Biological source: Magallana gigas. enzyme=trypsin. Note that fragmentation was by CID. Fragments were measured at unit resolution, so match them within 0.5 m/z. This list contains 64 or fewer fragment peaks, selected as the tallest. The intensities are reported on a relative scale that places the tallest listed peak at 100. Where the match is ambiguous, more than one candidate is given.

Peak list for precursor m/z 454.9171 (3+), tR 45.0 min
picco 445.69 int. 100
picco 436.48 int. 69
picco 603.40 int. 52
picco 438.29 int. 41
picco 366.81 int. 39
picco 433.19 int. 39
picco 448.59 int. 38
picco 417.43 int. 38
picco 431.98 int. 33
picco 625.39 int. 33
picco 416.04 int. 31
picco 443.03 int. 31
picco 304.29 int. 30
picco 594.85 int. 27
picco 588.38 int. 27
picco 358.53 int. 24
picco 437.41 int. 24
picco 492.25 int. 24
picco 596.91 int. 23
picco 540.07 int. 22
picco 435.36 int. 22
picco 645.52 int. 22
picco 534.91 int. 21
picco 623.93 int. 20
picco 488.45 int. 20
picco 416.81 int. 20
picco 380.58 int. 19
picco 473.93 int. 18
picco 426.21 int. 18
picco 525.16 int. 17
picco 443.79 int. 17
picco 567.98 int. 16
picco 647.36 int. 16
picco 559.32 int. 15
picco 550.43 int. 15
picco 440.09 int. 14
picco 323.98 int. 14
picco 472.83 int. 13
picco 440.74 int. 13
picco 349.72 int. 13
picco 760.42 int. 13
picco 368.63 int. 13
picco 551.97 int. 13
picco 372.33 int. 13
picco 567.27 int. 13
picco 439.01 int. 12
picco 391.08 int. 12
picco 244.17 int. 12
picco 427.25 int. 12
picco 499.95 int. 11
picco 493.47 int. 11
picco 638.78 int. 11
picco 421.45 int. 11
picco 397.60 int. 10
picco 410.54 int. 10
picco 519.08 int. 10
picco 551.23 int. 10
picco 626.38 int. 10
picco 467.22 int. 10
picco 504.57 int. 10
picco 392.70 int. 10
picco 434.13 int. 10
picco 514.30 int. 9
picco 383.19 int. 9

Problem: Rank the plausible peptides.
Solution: LGQKGYLDALER
Reliability: confident
Lower-ranked matches: nothing close

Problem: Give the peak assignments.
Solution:
304.29,y2
417.43,y3
438.29,b8++
473.93,b9++
488.45,y4
596.91,y10++
603.40,y5
625.39,y11++
647.36,b6
760.42,b7

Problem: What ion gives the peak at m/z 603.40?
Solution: The peak at m/z 603.40 is y5: the last 5 residues (DALER), charge 1+.

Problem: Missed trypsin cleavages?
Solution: Yes; the enzyme missed 1, after K4.

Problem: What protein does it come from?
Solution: Dynein beta chain, ciliary (CGI_10005381, K1PAG1), residues 3465 to 3476; the same sequence is also encoded elsewhere (other genes: 1).